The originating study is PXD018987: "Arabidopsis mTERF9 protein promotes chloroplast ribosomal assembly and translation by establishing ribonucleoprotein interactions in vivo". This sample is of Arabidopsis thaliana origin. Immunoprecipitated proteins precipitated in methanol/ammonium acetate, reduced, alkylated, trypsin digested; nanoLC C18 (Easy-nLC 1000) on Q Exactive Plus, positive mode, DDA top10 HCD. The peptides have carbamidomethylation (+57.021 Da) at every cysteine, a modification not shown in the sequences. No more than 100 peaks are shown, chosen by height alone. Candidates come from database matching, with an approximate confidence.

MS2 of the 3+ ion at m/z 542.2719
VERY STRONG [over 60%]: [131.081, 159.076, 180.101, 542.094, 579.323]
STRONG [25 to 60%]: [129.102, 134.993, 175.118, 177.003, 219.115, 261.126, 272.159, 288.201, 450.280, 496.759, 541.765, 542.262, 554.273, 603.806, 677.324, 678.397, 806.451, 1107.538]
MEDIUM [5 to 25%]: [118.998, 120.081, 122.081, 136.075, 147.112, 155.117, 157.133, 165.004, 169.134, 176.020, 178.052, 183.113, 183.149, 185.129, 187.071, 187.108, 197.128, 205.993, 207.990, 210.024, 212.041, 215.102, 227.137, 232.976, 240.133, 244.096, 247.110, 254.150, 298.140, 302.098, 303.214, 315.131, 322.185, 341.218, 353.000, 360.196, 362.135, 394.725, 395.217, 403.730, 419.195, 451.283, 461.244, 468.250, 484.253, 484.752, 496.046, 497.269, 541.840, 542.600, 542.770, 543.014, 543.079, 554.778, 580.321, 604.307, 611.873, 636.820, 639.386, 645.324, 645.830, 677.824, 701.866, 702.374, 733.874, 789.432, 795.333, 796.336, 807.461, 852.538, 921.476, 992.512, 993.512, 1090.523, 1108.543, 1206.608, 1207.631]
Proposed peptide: SALM[Oxidation]VDADQVEKFR, probability 99%
Modified residues: oxidation on M4
Chemical formula: C69H113N19O24S
Calculated monoisotopic mass: 1623.7927 Da
Share of listed intensity explained: 60%
Cleavages seen: 12 of 13
Protein match: Large ribosomal subunit protein bL31c (RPL31, Q9FWS4)
Stretches of unproven order: S1-A2
Fragment ions: 120.081 is imm(F), 131.081 is a2, 157.133 is internal AL-28, 159.076 is b2, 175.118 is y1, 185.129 is internal AL, 187.071 is internal DA, 187.108 is internal VD-28, 215.102 is internal VD, 219.115 is internal M[Oxidation]V-28, 244.096 is internal DQ, 247.110 is internal M[Oxidation]V, 254.150 is b3-18, 261.126 is internal LM[Oxidation], 272.159 is b3, 302.098 is internal DAD, 315.131 is internal ADQ, 322.185 is y2, 360.196 is internal LM[Oxidation]V, 362.135 is internal M[Oxidation]VD, 394.725 is y6-18(2+), 395.217 is y6-17(2+), 403.730 is y6(2+), 419.195 is b4, 450.280 is y3, 451.283 is y3 M+1, 461.244 is y7(2+), 496.759 is y8(2+), 497.269 is y8(2+) M+1, 542.262 is precursor(3+), 542.600 is precursor(3+) M+1, 554.273 is y9(2+), 554.778 is y9(2+) M+1, 579.323 is y4, 580.321 is y4 M+1, 603.806 is y10(2+), 604.307 is y10(2+) M+1, 645.324 is y11-64(2+), 645.830 is y11-64(2+) M+1, 677.324 is y11(2+), 677.824 is y11(2+) M+1, 678.397 is y5, 806.451 is y6, 807.461 is y6 M+1, 921.476 is y7, 992.512 is y8, 993.512 is y8 M+1, 1107.538 is y9, 1108.543 is y9 M+1, 1206.608 is y10, 1207.631 is y10 M+1